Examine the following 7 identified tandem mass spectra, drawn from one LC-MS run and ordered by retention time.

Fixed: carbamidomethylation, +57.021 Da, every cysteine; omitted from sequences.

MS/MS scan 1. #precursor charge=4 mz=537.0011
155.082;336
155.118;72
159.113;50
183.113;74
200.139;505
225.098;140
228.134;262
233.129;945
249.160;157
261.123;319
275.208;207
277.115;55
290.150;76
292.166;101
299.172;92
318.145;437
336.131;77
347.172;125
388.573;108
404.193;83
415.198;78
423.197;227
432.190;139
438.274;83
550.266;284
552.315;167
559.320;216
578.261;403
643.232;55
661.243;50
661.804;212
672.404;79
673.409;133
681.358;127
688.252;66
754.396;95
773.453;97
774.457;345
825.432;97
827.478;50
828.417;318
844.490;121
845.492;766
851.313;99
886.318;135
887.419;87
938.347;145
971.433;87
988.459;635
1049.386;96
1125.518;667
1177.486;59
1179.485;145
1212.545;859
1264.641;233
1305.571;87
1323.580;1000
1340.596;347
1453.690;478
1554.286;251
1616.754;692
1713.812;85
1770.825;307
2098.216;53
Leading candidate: GGPYGPYIQSHCFENYKK, 0.99
Elemental formula: C98H137N25O28S
Backbone bonds with an ion: 13 of 17
From protein: Glutamate--tRNA ligase (gltX, A0A0B7GWK5)
Order not shown by the fragments: G1-Y4
Assignments:
155.082;336 GP internal
155.118;72 ?
159.113;50 ?
183.113;74 ?
200.139;505 ?
225.098;140 SH internal
228.134;262 ?
233.129;945 PY-CO internal
249.160;157 ?
261.123;319 PY internal
275.208;207 y2
277.115;55 ?
290.150;76 ?
292.166;101 YK internal
299.172;92 ?
318.145;437 GPY internal
336.131;77 ?
347.172;125 ?
388.573;108 ?
404.193;83 a5
415.198;78 PYGP internal
423.197;227 ?
432.190;139 b5
438.274;83 y3
550.266;284 ?
552.315;167 y4
559.320;216 ?
578.261;403 PYGPY internal
643.232;55 ?
661.243;50 ?
661.804;212 y10-H2O++
672.404;79 ?
673.409;133 ?
681.358;127 y5
688.252;66 ?
754.396;95 ?
773.453;97 ?
774.457;345 ?
825.432;97 ?
827.478;50 ?
828.417;318 y6
844.490;121 ?
845.492;766 ?
851.313;99 ?
886.318;135 ?
887.419;87 ?
938.347;145 ?
971.433;87 y7-NH3
988.459;635 y7
1049.386;96 ?
1125.518;667 y8
1177.486;59 ?
1179.485;145 ?
1212.545;859 y9
1264.641;233 ?
1305.571;87 ?
1323.580;1000 y10-NH3
1340.596;347 y10
1453.690;478 y11
1554.286;251 ?
1616.754;692 y12
1713.812;85 y13
1770.825;307 y14
2098.216;53 ?

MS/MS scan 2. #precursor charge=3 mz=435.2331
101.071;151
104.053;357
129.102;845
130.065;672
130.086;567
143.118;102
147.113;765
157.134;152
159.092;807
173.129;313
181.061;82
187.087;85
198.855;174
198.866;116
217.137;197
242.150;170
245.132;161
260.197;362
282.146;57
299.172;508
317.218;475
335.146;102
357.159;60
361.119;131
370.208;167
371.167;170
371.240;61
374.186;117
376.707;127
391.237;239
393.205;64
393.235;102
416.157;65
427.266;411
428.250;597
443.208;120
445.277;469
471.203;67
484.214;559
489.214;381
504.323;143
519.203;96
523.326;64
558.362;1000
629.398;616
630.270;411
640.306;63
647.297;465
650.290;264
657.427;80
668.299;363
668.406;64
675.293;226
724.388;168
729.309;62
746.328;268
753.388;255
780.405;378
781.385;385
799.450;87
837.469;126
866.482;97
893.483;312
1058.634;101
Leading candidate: KMNDWAIQGIK, 0.99
Elemental formula: C58H94N16O16S
Backbone bonds with an ion: 8 of 10
From protein: Arginine--tRNA ligase (argS, A0AAE6IVN8)
Order not shown by the fragments: K1-N3
Assignments:
101.071;151 Imm-Q
104.053;357 Imm-M
129.102;845 y1-H2O
130.065;672 ?
130.086;567 y1-NH3
143.118;102 ?
147.113;765 y1
157.134;152 ?
159.092;807 Imm-W
173.129;313 ?
181.061;82 ?
187.087;85 ?
198.855;174 ?
198.866;116 ?
217.137;197 ?
242.150;170 IQ internal
245.132;161 ?
260.197;362 y2
282.146;57 ?
299.172;508 IQG internal
317.218;475 y3
335.146;102 ?
357.159;60 b3-NH3
361.119;131 MND internal
370.208;167 AIQG internal
371.167;170 ?
371.240;61 ?
374.186;117 b3
376.707;127 ?
391.237;239 ?
393.205;64 ?
393.235;102 ?
416.157;65 NDW internal
427.266;411 y4-H2O
428.250;597 y4-NH3
443.208;120 ?
445.277;469 y4
471.203;67 b4-H2O
484.214;559 ?
489.214;381 b4
504.323;143 ?
519.203;96 ?
523.326;64 ?
558.362;1000 y5
629.398;616 y6
630.270;411 ?
640.306;63 ?
647.297;465 a5
650.290;264 ?
657.427;80 ?
668.299;363 ?
668.406;64 ?
675.293;226 b5
724.388;168 ?
729.309;62 b6-NH3
746.328;268 b6
753.388;255 ?
780.405;378 ?
781.385;385 ?
799.450;87 ?
837.469;126 ?
866.482;97 ?
893.483;312 ?
1058.634;101 ?

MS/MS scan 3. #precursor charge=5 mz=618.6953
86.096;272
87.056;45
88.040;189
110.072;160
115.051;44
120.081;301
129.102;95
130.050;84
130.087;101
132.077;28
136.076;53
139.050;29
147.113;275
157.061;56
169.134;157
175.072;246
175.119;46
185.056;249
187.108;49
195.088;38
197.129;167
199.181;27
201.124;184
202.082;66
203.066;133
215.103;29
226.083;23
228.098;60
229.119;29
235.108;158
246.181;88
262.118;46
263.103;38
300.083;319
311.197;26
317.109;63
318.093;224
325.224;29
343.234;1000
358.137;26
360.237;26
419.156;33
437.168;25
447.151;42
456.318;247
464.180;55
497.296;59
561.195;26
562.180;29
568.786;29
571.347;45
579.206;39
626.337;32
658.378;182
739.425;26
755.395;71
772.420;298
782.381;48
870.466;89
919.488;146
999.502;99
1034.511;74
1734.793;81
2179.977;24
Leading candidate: DINQDVLISYGHGDGGGGPTHEMLEHGKR, 0.90
Elemental formula: C130H201N41O45S
Backbone bonds with an ion: 10 of 28
Order not shown by the fragments: D1-I2, N3-H12, G13-T20, G27-K28
Assignments:
86.096;272 Imm-L/I
87.056;45 Imm-N
88.040;189 a1
110.072;160 Imm-H
115.051;44 ?
120.081;301 ?
129.102;95 ?
130.050;84 ?
130.087;101 ?
132.077;28 ?
136.076;53 Imm-Y
139.050;29 ?
147.113;275 ?
157.061;56 ?
169.134;157 ?
175.072;246 ?
175.119;46 y1
185.056;249 ?
187.108;49 ?
195.088;38 ?
197.129;167 ?
199.181;27 ?
201.124;184 a2
202.082;66 ?
203.066;133 ?
215.103;29 ?
226.083;23 ?
228.098;60 ?
229.119;29 b2
235.108;158 ?
246.181;88 ?
262.118;46 ?
263.103;38 ?
300.083;319 ?
311.197;26 ?
317.109;63 ?
318.093;224 ?
325.224;29 ?
343.234;1000 ?
358.137;26 ?
360.237;26 y3
419.156;33 ?
437.168;25 ?
447.151;42 ?
456.318;247 ?
464.180;55 ?
497.296;59 y4
561.195;26 ?
562.180;29 ?
568.786;29 y9++
571.347;45 ?
579.206;39 ?
626.337;32 y5
658.378;182 ?
739.425;26 y6
755.395;71 ?
772.420;298 ?
782.381;48 ?
870.466;89 y7
919.488;146 ?
999.502;99 y8
1034.511;74 ?
1734.793;81 y17
2179.977;24 ?
Probably co-isolated: DSDFNSDIPVK [z=2] - 147.113 -> y1; 203.066 -> b2; 246.181 -> y2; 318.093 -> b3; 343.234 -> y3; 456.318 -> y4; 571.347 -> y5; 579.206 -> b5; 658.378 -> y6; 772.420 -> y7; 919.488 -> y8; 1034.511 -> y9

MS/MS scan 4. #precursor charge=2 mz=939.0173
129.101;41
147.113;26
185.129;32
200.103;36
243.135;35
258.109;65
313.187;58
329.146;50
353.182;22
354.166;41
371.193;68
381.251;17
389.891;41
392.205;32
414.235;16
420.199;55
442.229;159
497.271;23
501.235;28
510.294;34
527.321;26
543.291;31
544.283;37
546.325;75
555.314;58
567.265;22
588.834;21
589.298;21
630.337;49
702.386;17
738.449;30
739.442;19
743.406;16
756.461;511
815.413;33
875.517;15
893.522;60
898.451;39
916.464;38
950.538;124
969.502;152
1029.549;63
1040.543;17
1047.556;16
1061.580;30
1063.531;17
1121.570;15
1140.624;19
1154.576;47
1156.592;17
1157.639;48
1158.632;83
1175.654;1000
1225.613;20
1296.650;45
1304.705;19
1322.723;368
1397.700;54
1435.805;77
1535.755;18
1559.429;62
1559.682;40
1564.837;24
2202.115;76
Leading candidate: LAQELFPQGHPIGQTLK, 0.99
Elemental formula: C86H137N23O24
Backbone bonds with an ion: 10 of 16
From protein: Efflux ABC transporter, permease protein (FUT82_12180, A0A0B7GW77)
Order not shown by the fragments: L1-A2, P7-Q8, P11-I12, G13-L16
Assignments:
129.101;41 y1-H2O
147.113;26 y1
185.129;32 b2
200.103;36 AQ internal
243.135;35 EL internal
258.109;65 QE internal
313.187;58 b3
329.146;50 AQE internal
353.182;22 QEL-H2O internal
354.166;41 ?
371.193;68 QEL internal
381.251;17 ?
389.891;41 ?
392.205;32 ?
414.235;16 a4
420.199;55 PQGH internal
442.229;159 b4
497.271;23 PIGQT internal
501.235;28 ?
510.294;34 ?
527.321;26 a5
543.291;31 ?
544.283;37 ?
546.325;75 y5
555.314;58 b5
567.265;22 ?
588.834;21 ?
589.298;21 ?
630.337;49 PQGHPI internal
702.386;17 b6
738.449;30 y7-H2O
739.442;19 y7-NH3
743.406;16 ?
756.461;511 y7
815.413;33 ?
875.517;15 y8-H2O
893.522;60 y8
898.451;39 ?
916.464;38 ?
950.538;124 y9
969.502;152 ?
1029.549;63 ?
1040.543;17 ?
1047.556;16 ?
1061.580;30 y10-NH3
1063.531;17 ?
1121.570;15 b10
1140.624;19 ?
1154.576;47 ?
1156.592;17 ?
1157.639;48 y11-H2O
1158.632;83 y11-NH3
1175.654;1000 y11
1225.613;20 ?
1296.650;45 ?
1304.705;19 y12-H2O
1322.723;368 y12
1397.700;54 ?
1435.805;77 y13
1535.755;18 ?
1559.429;62 ?
1559.682;40 ?
1564.837;24 y14
2202.115;76 ?

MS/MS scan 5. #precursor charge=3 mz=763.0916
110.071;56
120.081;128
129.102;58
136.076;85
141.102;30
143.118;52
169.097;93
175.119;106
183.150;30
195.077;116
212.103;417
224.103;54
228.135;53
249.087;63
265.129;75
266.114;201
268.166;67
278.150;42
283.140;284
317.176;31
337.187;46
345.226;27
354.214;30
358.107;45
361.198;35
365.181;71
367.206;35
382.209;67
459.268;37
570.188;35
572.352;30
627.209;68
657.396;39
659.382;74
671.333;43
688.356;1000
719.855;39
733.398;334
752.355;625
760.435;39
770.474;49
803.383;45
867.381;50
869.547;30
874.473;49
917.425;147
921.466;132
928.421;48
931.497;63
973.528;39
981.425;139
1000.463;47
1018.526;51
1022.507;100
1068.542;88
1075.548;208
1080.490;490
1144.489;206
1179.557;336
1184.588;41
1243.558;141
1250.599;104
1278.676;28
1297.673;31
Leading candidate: TKLNSLIVTEIGSGNTSINLGR, 0.90
Elemental formula: C97H171N29O34
Backbone bonds with an ion: 13 of 21
From protein: S46 family peptidase (FUT82_12200, A0A0B7GRI3)
Order not shown by the fragments: T1-L6, T9-I11, L20-G21
Assignments:
110.071;56 ?
120.081;128 ?
129.102;58 ?
136.076;85 ?
141.102;30 ?
143.118;52 ?
169.097;93 ?
175.119;106 y1
183.150;30 ?
195.077;116 ?
212.103;417 ?
224.103;54 ?
228.135;53 ?
249.087;63 ?
265.129;75 ?
266.114;201 ?
268.166;67 ?
278.150;42 ?
283.140;284 ?
317.176;31 ?
337.187;46 ?
345.226;27 y3
354.214;30 ?
358.107;45 ?
361.198;35 ?
365.181;71 ?
367.206;35 ?
382.209;67 ?
459.268;37 y4
570.188;35 ?
572.352;30 y5
627.209;68 ?
657.396;39 b6
659.382;74 y6
671.333;43 ?
688.356;1000 ?
719.855;39 ?
733.398;334 ?
752.355;625 ?
760.435;39 y7
770.474;49 b7
803.383;45 ?
867.381;50 ?
869.547;30 b8
874.473;49 y8
917.425;147 ?
921.466;132 ?
928.421;48 ?
931.497;63 y9
973.528;39 ?
981.425;139 ?
1000.463;47 ?
1018.526;51 y10
1022.507;100 ?
1068.542;88 ?
1075.548;208 y11
1080.490;490 ?
1144.489;206 ?
1179.557;336 ?
1184.588;41 ?
1243.558;141 ?
1250.599;104 ?
1278.676;28 ?
1297.673;31 ?
Probably co-isolated: NPAVYNDPFM(ox)WR [z=2] - 212.103 -> b2; 283.140 -> b3; 361.198 -> y2; 382.209 -> b4; 752.355 -> y5; 867.381 -> y6; 981.425 -> y7; 1144.489 -> y8; 1243.558 -> y9

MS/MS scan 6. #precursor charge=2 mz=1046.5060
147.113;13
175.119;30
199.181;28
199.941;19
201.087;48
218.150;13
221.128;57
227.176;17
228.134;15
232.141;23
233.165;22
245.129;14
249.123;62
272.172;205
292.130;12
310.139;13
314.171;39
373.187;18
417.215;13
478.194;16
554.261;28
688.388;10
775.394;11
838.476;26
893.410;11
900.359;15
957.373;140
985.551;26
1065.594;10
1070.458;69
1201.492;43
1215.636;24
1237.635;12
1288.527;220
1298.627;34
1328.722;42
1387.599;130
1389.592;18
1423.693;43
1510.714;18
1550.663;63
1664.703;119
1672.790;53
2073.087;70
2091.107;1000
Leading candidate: TFVSFSGEGDYTIDEIIAK, 0.90
Elemental formula: C95H142N20O33
Backbone bonds with an ion: 8 of 18
From protein: V-type ATP synthase alpha chain (atpA, A0A0B7GUZ0)
Order not shown by the fragments: T1-F2, V3-F5, G7-E8, G9-D10, Y11-I13, D14-I17
Assignments:
147.113;13 y1
175.119;30 ?
199.181;28 ?
199.941;19 ?
201.087;48 ?
218.150;13 y2
221.128;57 a2
227.176;17 ?
228.134;15 ?
232.141;23 ?
233.165;22 ?
245.129;14 ?
249.123;62 b2
272.172;205 ?
292.130;12 ?
310.139;13 ?
314.171;39 ?
373.187;18 ?
417.215;13 b4-H2O
478.194;16 ?
554.261;28 ?
688.388;10 y6
775.394;11 ?
838.476;26 ?
893.410;11 ?
900.359;15 ?
957.373;140 ?
985.551;26 ?
1065.594;10 y9
1070.458;69 ?
1201.492;43 ?
1215.636;24 ?
1237.635;12 y11
1288.527;220 ?
1298.627;34 ?
1328.722;42 ?
1387.599;130 ?
1389.592;18 ?
1423.693;43 y13
1510.714;18 y14
1550.663;63 ?
1664.703;119 ?
1672.790;53 ?
2073.087;70 ?
2091.107;1000 ?

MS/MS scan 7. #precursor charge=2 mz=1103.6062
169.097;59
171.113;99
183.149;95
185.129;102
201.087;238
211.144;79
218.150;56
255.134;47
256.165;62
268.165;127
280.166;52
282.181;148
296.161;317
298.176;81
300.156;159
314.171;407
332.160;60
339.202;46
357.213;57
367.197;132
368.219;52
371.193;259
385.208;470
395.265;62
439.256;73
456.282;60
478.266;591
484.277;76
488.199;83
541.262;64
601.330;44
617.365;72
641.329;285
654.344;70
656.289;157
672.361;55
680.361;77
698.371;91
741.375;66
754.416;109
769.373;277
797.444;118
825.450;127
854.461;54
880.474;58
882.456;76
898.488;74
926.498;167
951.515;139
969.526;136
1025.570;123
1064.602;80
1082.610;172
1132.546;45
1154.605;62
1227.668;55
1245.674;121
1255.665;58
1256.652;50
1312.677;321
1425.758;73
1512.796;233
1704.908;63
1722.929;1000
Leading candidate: EAIAVPLSLGTEVTALYPYAK, 0.99
Elemental formula: C103H164N22O31
Backbone bonds with an ion: 16 of 20
From protein: Cyclodeaminase/cyclohydrolase family protein (FUT82_13480, A0AAE6IVW3)
Order not shown by the fragments: E1-A2, P6-L7, P18-Y19, A20-K21
Assignments:
169.097;59 ?
171.113;99 AV internal
183.149;95 PL-CO internal
185.129;102 AI internal
201.087;238 b2
211.144;79 PL internal
218.150;56 y2
255.134;47 ?
256.165;62 AIA internal
268.165;127 AVP internal
280.166;52 PLS-H2O internal
282.181;148 ?
296.161;317 b3-H2O
298.176;81 PLS internal
300.156;159 ?
314.171;407 b3
332.160;60 PYA internal
339.202;46 ?
357.213;57 a4
367.197;132 b4-H2O
368.219;52 ?
371.193;259 ?
385.208;470 b4
395.265;62 ?
439.256;73 ?
456.282;60 a5
478.266;591 y4
484.277;76 b5
488.199;83 ?
541.262;64 ?
601.330;44 ?
617.365;72 ?
641.329;285 y5
654.344;70 ?
656.289;157 ?
672.361;55 ?
680.361;77 ?
698.371;91 ?
741.375;66 ?
754.416;109 y6
769.373;277 ?
797.444;118 ?
825.450;127 y7
854.461;54 ?
880.474;58 ?
882.456;76 ?
898.488;74 ?
926.498;167 y8
951.515;139 ?
969.526;136 ?
1025.570;123 y9
1064.602;80 ?
1082.610;172 ?
1132.546;45 ?
1154.605;62 y10
1227.668;55 ?
1245.674;121 ?
1255.665;58 y11
1256.652;50 ?
1312.677;321 y12
1425.758;73 y13
1512.796;233 y14
1704.908;63 y16-H2O
1722.929;1000 y16

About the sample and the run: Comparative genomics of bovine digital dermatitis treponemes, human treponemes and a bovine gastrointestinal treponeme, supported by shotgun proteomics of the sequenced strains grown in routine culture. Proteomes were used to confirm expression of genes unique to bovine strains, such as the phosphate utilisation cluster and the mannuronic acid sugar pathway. Recorded for this sample: organism: Treponema phagedenis; material: cell pellet. Protein cleavage by trypsin. The instrument used was Q Exactive.